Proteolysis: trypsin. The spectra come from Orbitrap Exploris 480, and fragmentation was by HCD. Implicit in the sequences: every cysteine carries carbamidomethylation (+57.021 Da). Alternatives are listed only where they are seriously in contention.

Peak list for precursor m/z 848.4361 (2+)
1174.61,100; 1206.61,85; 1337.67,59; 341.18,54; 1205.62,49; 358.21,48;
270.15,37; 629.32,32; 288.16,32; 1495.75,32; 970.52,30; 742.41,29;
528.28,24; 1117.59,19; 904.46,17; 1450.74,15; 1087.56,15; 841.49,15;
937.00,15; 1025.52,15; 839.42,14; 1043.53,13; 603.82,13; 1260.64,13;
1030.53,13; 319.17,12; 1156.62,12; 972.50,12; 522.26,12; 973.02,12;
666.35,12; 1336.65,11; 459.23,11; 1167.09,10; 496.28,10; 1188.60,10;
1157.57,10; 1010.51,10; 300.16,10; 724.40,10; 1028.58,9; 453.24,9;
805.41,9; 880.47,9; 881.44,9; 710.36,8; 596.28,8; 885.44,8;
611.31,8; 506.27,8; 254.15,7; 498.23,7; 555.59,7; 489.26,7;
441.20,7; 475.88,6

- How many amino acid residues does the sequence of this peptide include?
  Its length is 16 residues.

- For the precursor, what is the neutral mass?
  That works out to 1694.858 Da: (m/z − 1.00728) × 2.

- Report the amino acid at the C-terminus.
  L/I = leucine or isoleucine.

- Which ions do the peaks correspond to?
  b(3)-H2O (270.15), b(3) (288.16), b(4)-H2O (341.18), b(5) (522.26), y(5) (528.28), y(6)-H2O (611.31), y(6) (629.32), y(7)-H2O (724.40), y(7) (742.41), precursor-H2O 2+ (839.42), y(8) (841.49), y(9) (970.52), y(10) (1117.59), y(11)-H2O (1156.62), y(11) (1174.61), y(12) (1337.67), y(14) (1495.75)

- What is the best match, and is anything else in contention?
  1. SLSAYGFEVLTHTSAL (prob. 0.99)

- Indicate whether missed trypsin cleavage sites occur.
  Missed cleavages: none.

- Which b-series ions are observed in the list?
  b3 and b5.